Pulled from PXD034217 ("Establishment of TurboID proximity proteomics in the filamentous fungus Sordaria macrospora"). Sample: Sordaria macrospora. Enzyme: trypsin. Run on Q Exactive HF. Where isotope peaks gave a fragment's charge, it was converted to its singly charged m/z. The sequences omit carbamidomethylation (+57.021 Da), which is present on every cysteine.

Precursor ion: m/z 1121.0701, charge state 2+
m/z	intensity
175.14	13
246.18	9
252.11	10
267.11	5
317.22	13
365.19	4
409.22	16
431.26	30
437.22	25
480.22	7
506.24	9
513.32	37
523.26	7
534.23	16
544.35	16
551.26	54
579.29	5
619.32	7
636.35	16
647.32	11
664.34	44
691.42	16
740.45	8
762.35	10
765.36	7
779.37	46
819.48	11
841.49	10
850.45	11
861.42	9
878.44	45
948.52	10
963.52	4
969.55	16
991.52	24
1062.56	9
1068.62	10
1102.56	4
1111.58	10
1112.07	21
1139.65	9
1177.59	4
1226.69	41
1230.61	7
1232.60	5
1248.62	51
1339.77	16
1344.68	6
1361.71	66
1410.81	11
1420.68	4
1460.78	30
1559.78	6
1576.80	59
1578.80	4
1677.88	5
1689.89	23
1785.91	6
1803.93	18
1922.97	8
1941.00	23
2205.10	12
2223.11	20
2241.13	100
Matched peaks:
y4: 513.32
y7: 740.45
y8: 841.49
y9: 969.55
y10: 1068.62
y11: 1139.65
y12: 1226.69
y13: 1339.77
y14: 1410.81
Interpretation: AVEDDDDAAISAVQTGGIPIQR (fairly high, 90%)
Modified residues: none | Monoisotopic mass: 2240.0921 Da | Precursor error: +15.0 ppm | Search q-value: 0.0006 | Measured neutral mass: 2240.126 Da